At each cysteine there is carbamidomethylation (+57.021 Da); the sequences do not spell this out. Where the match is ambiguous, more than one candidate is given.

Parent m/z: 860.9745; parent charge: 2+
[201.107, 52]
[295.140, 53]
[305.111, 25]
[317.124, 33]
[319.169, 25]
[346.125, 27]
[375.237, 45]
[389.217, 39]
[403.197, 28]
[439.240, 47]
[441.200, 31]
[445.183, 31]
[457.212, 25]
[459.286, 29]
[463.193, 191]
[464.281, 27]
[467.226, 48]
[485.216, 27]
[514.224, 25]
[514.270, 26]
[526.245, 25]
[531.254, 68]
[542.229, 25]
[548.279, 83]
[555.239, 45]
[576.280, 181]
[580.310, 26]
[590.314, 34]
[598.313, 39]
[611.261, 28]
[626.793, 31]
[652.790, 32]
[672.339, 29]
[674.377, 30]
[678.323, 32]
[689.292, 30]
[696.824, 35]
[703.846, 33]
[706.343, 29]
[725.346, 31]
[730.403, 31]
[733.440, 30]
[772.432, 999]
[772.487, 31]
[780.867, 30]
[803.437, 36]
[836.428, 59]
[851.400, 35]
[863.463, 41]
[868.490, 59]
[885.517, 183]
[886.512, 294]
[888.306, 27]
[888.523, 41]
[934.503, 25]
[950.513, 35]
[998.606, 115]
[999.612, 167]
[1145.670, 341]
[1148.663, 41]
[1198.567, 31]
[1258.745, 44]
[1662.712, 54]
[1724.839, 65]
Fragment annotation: y3 (375.237), y8 (772.432), y9 (885.517), y10 (998.606), y11 (1145.670), y12 (1258.745), b4 (463.193), b5 (576.280), b7 (836.428), y9-NH3 (868.490), b3-H2O (317.124), b4-H2O (445.183), internal QIF (389.217)
ID: GYNQIFIIPAGATSIR (confidence 0.90)
Formula: C79H125N21O22 | Precursor error: +2.1 ppm | Matched intensity: 51% | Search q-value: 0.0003 | Source protein: Papilin (Papln, Q9EPX2) | Position in protein: 198-213 | Order not fixed by the main ion series: G1-Q4, P9-T13, S14-R16

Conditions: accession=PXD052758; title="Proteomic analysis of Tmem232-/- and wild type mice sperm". Species sampled: Mus musculus. Experimental condition: material: sperm from caudal epididymis; time: 8 weeks old; multiplexed genotypes: Tmem232 knockout and wild type. Proteins were subjected to digestion with trypsin. Spectra from timsTOF Pro. Peaks come from MaxQuant's processed lists, in which most multiply charged fragments are given as 1+.